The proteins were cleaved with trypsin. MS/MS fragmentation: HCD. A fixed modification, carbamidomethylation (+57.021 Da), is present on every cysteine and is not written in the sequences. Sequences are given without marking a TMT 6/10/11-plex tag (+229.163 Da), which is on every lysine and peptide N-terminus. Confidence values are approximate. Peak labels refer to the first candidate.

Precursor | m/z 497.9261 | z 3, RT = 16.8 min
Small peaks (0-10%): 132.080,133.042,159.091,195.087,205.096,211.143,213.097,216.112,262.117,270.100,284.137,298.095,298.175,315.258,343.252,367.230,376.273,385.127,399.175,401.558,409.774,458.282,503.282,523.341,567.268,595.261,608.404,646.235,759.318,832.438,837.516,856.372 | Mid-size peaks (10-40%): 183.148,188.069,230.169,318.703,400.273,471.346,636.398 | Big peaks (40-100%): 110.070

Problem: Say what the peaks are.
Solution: y1+ (205.10), y2+ (262.12), y3+ (399.18), y5+ (646.24), y6+ (759.32), y7+ (856.37), b1+ (343.25), b2+ (400.27), b4+ (636.40), b4++ (318.70), b5++ (367.23), b7-H2O++ (458.28), a1+ (315.26), a3+ (471.35), a4+ (608.40), PL-CO internal (183.15), HG internal (195.09), PL internal (211.14), CH-CO internal (270.10), CH internal (298.10), PLS internal (298.18), SCH internal (385.13), PLSCH internal (595.26), imm H (110.07), imm C(cam) (133.04), imm W (159.09), cleaved tag (230.17)

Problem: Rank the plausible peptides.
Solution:
1. LGVHPLSCHGW, firm

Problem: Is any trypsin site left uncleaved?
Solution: Zero missed sites.